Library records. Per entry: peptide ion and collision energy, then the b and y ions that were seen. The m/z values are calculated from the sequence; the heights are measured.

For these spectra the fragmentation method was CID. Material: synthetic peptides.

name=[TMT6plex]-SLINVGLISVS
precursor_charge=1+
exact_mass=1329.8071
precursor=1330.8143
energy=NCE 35
ProductMz	rel_int	annotation
430.286	50	b2
543.370	120	b3
657.413	240	b4
756.482	370	b5
813.503	260	b6
926.587	669	b7
1039.671	999	b8
1126.703	370	b9
1225.772	170	b10
END

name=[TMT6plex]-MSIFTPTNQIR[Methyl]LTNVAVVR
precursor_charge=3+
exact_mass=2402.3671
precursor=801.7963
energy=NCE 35
ProductMz	rel_int	annotation
274.187	10	y2
329.206	20	y6^2+
361.211	130	b1
373.256	30	y3
444.293	60	y4
448.243	200	b2
521.330	20	y9^2+
543.361	140	y5
561.327	250	b3
577.872	40	y10^2+
641.901	80	y11^2+
657.404	120	y6
698.923	50	y12^2+
708.395	360	b4
749.447	110	y13^2+
758.452	330	y7
766.926	130	b11^2+
809.443	400	b5
823.469	40	b12^2+
848.497	170	y15^2+
871.536	340	y8
873.992	70	b13^2+
906.496	40	b6
922.031	679	y16^2+
931.014	140	b14^2+
978.573	360	y17^2+
980.548	250	b15^2+
1007.543	140	b7
1016.067	679	b16^2+
1022.089	999	y18^2+
1041.653	20	y9
1065.601	689	b17^2+
1115.135	300	b18^2+
1121.586	70	b8
1154.737	10	y10
1249.645	50	b9
1362.729	40	b10
END

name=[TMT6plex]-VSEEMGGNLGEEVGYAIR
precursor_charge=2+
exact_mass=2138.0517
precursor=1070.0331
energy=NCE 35
ProductMz	rel_int	annotation
329.239	170	b1
359.240	70	y3
416.271	170	b2
522.303	50	y4
545.313	500	b3
579.325	320	y5
674.356	929	b4
678.393	649	y6
797.880	10	y15^2+
805.396	559	b5
807.436	639	y7
862.418	390	b6
905.917	10	y17^2+
919.439	230	b7
936.479	240	y8
993.500	779	y9
1033.482	759	b8
1106.584	370	y10
1146.566	619	b9
1203.588	290	b10
1220.627	190	y11
1277.648	400	y12
1332.630	549	b11
1334.670	999	y13
1461.673	549	b12
1465.710	779	y14
1560.741	320	b13
1594.753	420	y15
1617.763	110	b14
1723.796	160	y16
1780.826	100	b15
1810.828	749	y17
1851.863	120	b16
1964.947	230	b17
END

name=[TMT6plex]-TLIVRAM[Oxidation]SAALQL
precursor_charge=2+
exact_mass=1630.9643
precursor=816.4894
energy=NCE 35
ProductMz	rel_int	annotation
444.282	83	y4
557.386	166	b3
630.371	166	b10^2+
656.454	83	b4
686.913	333	b11^2+
749.386	83	y7
750.942	999	b12^2+
1188.677	83	y11
1259.734	83	b10
1372.818	166	b11
END

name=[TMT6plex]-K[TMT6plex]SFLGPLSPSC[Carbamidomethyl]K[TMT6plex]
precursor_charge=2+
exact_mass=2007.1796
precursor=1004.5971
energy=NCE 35
ProductMz	rel_int	annotation
376.276	130	y1
536.306	120	y2
587.428	300	b1
623.338	40	y3
644.905	30	b8^2+
674.460	130	b2
720.391	999	y4
736.948	20	b10^2+
807.423	420	y5
816.963	20	b11^2+
821.529	330	b3
920.507	40	y6
934.613	619	b4
991.634	280	b5
1017.560	290	y7
1074.582	749	y8
1187.666	220	y9
1201.771	330	b7
1288.803	579	b8
1334.734	180	y10
1385.856	10	b9
1421.766	380	y11
1472.888	50	b10
1632.918	60	b11
END

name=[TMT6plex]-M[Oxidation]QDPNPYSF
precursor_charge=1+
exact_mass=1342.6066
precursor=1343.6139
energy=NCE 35
ProductMz	rel_int	annotation
505.264	36	b2
513.234	36	y4
620.291	999	b3
717.344	18	b4
724.330	145	y6
831.387	363	b5
839.357	18	y7
928.440	18	b6
967.416	36	y8
1091.503	327	b7
1178.535	272	b8
END

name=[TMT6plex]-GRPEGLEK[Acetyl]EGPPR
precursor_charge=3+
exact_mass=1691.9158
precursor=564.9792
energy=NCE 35
ProductMz	rel_int	annotation
175.119	40	y1
213.627	10	y4^2+
222.150	40	b2^2+
270.676	10	b3^2+
272.172	30	y2
335.198	210	b4^2+
363.708	60	b5^2+
369.224	110	y3
420.250	60	b6^2+
426.246	999	y4
443.293	30	b2
484.264	70	y8^2+
484.772	380	b7^2+
512.775	20	y9^2+
540.346	20	b3
555.289	410	y5
569.825	220	b8^2+
625.822	40	y11^2+
634.346	979	b9^2+
662.857	729	b10^2+
669.388	70	b4
703.873	10	y12^2+
711.383	110	b11^2+
725.394	270	y6
726.410	40	b5
759.909	90	b12^2+
839.494	20	b6
854.437	90	y7
967.521	50	y8
968.536	100	b7
1024.542	140	y9
1138.642	30	b8
1250.638	60	y11
1324.706	20	b10
END

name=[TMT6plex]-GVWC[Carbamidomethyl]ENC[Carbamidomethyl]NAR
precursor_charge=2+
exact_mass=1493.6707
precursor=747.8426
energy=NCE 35
ProductMz	rel_int	annotation
246.156	40	y2
287.192	410	b1
360.199	60	y3
386.260	719	b2
520.230	120	y4
555.216	20	y8^2+
572.339	689	b3
634.273	879	y5
732.370	410	b4
763.315	220	y6
861.413	839	b5
923.346	619	y7
975.456	430	b6
1109.425	999	y8
1135.486	170	b7
1208.494	180	y9
1249.529	240	b8
1320.566	290	b9
END

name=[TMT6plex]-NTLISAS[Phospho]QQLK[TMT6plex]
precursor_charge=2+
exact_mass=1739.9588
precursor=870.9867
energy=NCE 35
ProductMz	rel_int	annotation
344.213	114	b1
376.276	713	y1
445.261	143	b2
456.741	86	y5^2+
489.360	371	y2
558.345	400	b3
592.318	29	y8^2+
617.418	200	y3
648.860	29	y9^2+
671.429	999	b4
699.384	114	y10^2+
745.477	542	y4
758.461	371	b5
829.498	428	b6
912.475	114	y5
983.512	57	y6
996.496	29	b7
1070.544	400	y7
1183.629	143	y8
1252.614	57	b9
1296.713	57	y9
1365.698	228	b10
1397.760	86	y10
END

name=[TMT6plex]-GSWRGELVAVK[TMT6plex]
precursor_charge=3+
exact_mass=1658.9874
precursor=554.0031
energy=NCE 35
ProductMz	rel_int	annotation
287.192	46	b1
358.706	488	b4^2+
374.224	93	b2
376.276	859	y1
387.216	93	b5^2+
444.292	70	y6^2+
451.738	953	b6^2+
475.344	790	y2
508.280	441	b7^2+
546.381	999	y3
557.814	163	b8^2+
560.303	163	b3
593.333	720	b9^2+
642.867	488	b10^2+
643.893	163	y9^2+
645.450	651	y4
687.409	116	y10^2+
716.404	720	b4
758.534	558	y5
887.576	70	y6
902.468	46	b6
944.598	232	y7
1015.552	46	b7
1114.621	93	b8
1185.658	93	b9
1284.726	93	b10
END

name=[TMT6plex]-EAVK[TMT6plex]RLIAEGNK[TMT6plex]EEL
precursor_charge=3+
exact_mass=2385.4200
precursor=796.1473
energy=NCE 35
ProductMz	rel_int	annotation
359.213	89	b1
430.250	67	b2
443.792	44	b4^2+
521.842	244	b5^2+
529.318	44	b3
578.384	133	b6^2+
634.926	222	b7^2+
670.445	200	b8^2+
672.882	67	y10^2+
734.966	533	b9^2+
747.445	155	y4
750.933	67	y11^2+
763.477	999	b10^2+
820.498	111	b11^2+
861.488	44	y5
886.576	44	b4
918.509	489	y6
929.562	67	y12^2+
979.096	89	y13^2+
1014.615	289	y14^2+
1042.677	67	b5
1047.552	111	y7
1118.589	200	y8
1231.673	89	y9
1268.845	44	b7
1344.757	111	y10
1468.925	44	b9
END

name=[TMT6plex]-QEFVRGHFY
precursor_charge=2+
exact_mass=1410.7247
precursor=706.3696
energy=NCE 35
ProductMz	rel_int	annotation
329.150	60	y2
358.229	150	b1
445.258	100	b5^2+
463.238	10	y7^2+
466.208	50	y3
473.769	60	b6^2+
487.271	260	b2
523.230	90	y4
542.298	450	b7^2+
615.833	999	b8^2+
634.340	130	b3
679.331	90	y5
733.408	140	b4
778.399	70	y6
889.509	170	b5
925.468	360	y7
946.531	50	b6
1054.510	250	y8
1083.590	70	b7
END

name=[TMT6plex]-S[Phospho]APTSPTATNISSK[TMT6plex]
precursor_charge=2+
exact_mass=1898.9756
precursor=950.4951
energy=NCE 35
ProductMz	rel_int	annotation
376.276	100	y1
397.169	200	b1
463.308	150	y2
468.206	100	b2
550.340	380	y3
574.330	40	y9^2+
617.846	20	y10^2+
663.424	130	y4
666.306	20	b4
716.896	280	y12^2+
752.414	50	y13^2+
753.338	50	b5
777.467	190	y5
850.391	10	b6
878.514	290	y6
1022.476	30	b8
1050.599	50	y8
1147.652	939	y9
1234.684	240	y10
1237.566	40	b10
1335.732	40	y11
1350.650	120	b11
1432.785	999	y12
1503.822	390	y13
END

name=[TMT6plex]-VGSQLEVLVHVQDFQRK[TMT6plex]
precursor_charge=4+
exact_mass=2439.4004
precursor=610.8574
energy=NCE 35
ProductMz	rel_int	annotation
329.239	20	b1
350.868	20	y6^3+
376.276	230	y1
386.260	30	b2
404.256	999	y4^2+
429.577	350	y8^3+
461.769	50	y5^2+
462.600	180	y9^3+
473.292	70	b3
500.295	170	y10^3+
525.798	350	y6^2+
532.377	10	y2
533.317	310	y11^3+
575.333	539	y7^2+
576.332	190	y12^3+
601.351	250	b4
643.862	599	y8^2+
646.382	210	b10^2+
656.712	10	y14^3+
660.435	30	y3
685.723	40	y15^3+
693.396	779	y9^2+
695.916	150	b11^2+
704.730	10	y16^3+
714.435	140	b5
749.938	210	y10^2+
759.946	40	b12^2+
799.472	320	y11^2+
807.504	20	y4
817.459	639	b13^2+
843.477	300	b6
863.994	170	y12^2+
920.536	30	y13^2+
942.546	150	b7
1055.630	90	b8
1056.592	70	y16^2+
1154.698	70	b9
END